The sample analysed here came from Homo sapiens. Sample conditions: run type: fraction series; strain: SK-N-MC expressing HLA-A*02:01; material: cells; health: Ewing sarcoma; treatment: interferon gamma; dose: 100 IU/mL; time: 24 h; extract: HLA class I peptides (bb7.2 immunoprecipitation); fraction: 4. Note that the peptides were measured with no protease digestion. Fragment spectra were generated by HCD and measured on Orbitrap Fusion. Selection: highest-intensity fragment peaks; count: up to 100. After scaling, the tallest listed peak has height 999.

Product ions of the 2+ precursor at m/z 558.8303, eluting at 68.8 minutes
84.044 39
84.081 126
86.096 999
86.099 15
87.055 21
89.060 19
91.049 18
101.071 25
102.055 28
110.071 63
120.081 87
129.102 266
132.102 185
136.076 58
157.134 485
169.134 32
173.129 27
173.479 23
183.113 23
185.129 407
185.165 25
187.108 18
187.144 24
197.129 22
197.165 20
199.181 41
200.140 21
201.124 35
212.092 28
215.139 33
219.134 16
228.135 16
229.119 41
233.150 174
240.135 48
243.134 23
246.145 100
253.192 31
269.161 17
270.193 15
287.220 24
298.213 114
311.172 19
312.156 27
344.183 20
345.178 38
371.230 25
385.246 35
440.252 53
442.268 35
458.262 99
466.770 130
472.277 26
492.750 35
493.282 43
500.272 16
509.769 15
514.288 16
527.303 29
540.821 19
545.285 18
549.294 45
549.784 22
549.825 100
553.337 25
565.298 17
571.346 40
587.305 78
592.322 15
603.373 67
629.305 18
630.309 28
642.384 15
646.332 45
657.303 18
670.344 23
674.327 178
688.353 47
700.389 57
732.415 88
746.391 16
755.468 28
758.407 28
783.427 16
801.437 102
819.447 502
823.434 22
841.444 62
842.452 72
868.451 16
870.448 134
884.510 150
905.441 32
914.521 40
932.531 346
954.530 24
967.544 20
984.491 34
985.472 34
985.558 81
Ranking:
* ALISEKLETL (confidence 0.99)
Mods: none; Elemental formula: C50H89N11O17; Monoisotopic mass: 1115.6438 Da; Precursor mass error: +2.0 ppm; Backbone bonds with an ion: 8 of 9; Protein match: DnaJ homolog subfamily C member 10 (DNAJC10, Q8IXB1); Residues: 773-782; Measured neutral mass: 1115.646 Da
Peak labels: 132.102: y(1), 233.150: y(2), 603.373: y(5), 732.415: y(6), 819.447: y(7), 932.531: y(8), 466.770: y(8)++, 185.129: b(2), 298.213: b(3), 385.246: b(4), 514.288: b(5), 642.384: b(6), 755.468: b(7), 884.510: b(8), 985.558: b(9), 493.282: b(9)++, 215.139: y(2)-H2O, 344.183: y(3)-H2O, 801.437: y(7)-H2O, 914.521: y(8)-H2O, 967.544: b(9)-H2O, 157.134: a(2), 549.825: precursor-H2O++, 173.129: int IS-CO, 183.113: int IS-H2O, 201.124: int IS, 243.134: int LE, 345.178: int SEK, 371.230: int EKL, 458.262: int ISEK, 472.277: int KLET, 500.272: int EKLE, 84.044: imm E-H2O, 84.081: imm K-NH3, 86.096: imm L/I, 102.055: imm E